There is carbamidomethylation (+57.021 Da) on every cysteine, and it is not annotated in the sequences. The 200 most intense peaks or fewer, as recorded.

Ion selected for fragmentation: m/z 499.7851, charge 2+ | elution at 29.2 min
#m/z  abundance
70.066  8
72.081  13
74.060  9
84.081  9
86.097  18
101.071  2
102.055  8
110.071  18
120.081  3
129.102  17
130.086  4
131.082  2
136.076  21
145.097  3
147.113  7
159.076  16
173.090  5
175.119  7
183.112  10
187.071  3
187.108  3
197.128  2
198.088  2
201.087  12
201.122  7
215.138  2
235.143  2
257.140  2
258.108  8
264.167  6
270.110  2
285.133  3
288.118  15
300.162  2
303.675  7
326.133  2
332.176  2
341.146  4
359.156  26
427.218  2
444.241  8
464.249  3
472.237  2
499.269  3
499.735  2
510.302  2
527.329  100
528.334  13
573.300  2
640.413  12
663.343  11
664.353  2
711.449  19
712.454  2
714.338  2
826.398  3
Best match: TGEAIPIAAR
Match confidence: 0.99
Molecular formula: C43H75N13O14 | Theoretical neutral mass: 997.5556 Da | Share of listed intensity explained: 64% | Measured neutral mass: 997.556 Da
Assignments:
y5: 527.329
b4: 359.156
y7: 711.449
imm(L/I): 86.097
b2: 159.076
b3: 288.118
y5 M+1: 528.334
y6: 640.413
int. EA: 201.087
a1: 74.060
imm(P): 70.066
int. GEA: 258.108
a5: 444.241
imm(E): 102.055
y1: 175.119
y5^2: 264.167
int. EA-CO: 173.090
b4-H2O: 341.146
int. GE: 187.071
y5-NH3: 510.302
b3-H2O: 270.110
b5: 472.237
y7 M+1: 712.454
a2: 131.082

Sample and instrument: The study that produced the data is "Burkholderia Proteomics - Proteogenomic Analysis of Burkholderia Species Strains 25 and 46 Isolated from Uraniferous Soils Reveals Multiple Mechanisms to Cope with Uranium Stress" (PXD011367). The analysed material came from Burkholderia sp. H5.7(2011). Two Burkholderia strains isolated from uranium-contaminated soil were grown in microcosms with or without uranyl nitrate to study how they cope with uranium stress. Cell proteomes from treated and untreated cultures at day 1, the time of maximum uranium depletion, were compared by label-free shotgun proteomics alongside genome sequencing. Sample details: strain: SRS-46; genome: SAMN08567954; material: cells; treatment: untreated (no uranium); dose: 0 µM uranium; time: 1 day; medium: 4 M medium with 0.04% yeast extract. The proteins were cleaved with trypsin. Instrument used: Q Exactive.